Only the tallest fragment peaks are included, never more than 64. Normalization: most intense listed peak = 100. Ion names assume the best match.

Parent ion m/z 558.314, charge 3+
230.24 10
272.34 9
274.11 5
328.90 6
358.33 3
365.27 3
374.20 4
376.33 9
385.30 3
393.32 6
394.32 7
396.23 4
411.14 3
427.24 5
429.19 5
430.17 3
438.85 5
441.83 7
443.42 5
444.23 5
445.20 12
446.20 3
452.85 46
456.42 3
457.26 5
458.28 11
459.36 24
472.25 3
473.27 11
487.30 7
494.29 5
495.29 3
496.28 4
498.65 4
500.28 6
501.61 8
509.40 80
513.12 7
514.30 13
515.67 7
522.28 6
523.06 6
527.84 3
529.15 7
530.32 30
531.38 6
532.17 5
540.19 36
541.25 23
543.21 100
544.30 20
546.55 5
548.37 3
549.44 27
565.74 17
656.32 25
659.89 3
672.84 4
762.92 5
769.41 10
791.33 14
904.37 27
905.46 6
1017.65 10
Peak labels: {"543.21": "y5", "509.40": "b7++", "452.85": "b6++", "904.37": "b6", "656.32": "y6", "544.30": "y5 M+1", "565.74": "b8++", "791.33": "b5", "1017.65": "b7", "769.41": "y7", "272.34": "y5++", "376.33": "y7-H2O++", "441.83": "y8++", "905.46": "b6 M+1", "274.11": "y2", "429.19": "y4-NH3", "385.30": "y7++"}
ID: (+229.16)-MGFPEIILPGDVR
Confidence in the match: very high
PTMs: a TMT 6/10/11-plex tag on the N-terminus
Molecular formula: C74[13C]4H126N17[15N]O20S
Monoisotopic mass: 1671.9221 Da
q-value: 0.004
Source protein: Dedicator of cytokinesis protein 5 (Dock5, B2RY04)
Protein's organism: Mus musculus
Neutral mass: 1671.920 Da
Order not fixed by the main ion series: M1-E5, P9-D11, V12-R13

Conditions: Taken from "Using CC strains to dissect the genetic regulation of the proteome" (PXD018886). Taxon: Mus musculus. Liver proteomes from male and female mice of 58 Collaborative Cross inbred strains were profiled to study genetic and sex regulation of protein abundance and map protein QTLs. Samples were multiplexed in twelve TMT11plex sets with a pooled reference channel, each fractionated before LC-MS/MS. Proteins were digested with trypsin. The mass spectrometer used was Orbitrap Fusion Lumos, with CID as the fragmentation method. Low-resolution MS/MS; allow 0.5 m/z on fragment masses.